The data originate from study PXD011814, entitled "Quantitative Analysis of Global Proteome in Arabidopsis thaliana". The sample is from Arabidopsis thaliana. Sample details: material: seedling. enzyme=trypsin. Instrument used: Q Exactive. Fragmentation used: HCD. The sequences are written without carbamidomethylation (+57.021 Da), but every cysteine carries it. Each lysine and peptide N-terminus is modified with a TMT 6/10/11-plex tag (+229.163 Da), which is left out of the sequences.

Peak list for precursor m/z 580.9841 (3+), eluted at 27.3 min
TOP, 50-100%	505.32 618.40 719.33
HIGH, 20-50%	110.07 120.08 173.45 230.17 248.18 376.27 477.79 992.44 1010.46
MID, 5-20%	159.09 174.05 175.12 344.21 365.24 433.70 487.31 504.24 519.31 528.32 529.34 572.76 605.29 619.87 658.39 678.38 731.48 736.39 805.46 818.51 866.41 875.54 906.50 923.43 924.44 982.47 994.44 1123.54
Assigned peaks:
376.27: y1 +K
505.32: y2 +E
618.40: y3 +I
731.48: y4 +L
818.51: y5 +S
875.54: y6 +G
344.21: b1 +N
504.24: b2 +C
605.29: b3 +T
719.33: b4 +N
923.43: b6 +FG
1010.46: b7 +S
1123.54: b8 +L
487.31: y2-H2O
992.44: b7-H2O
982.47: a7
120.08: immonium F
230.17: tag ion
Peptide candidates:
#1 NCTNFGSLIEK (confidence 99%)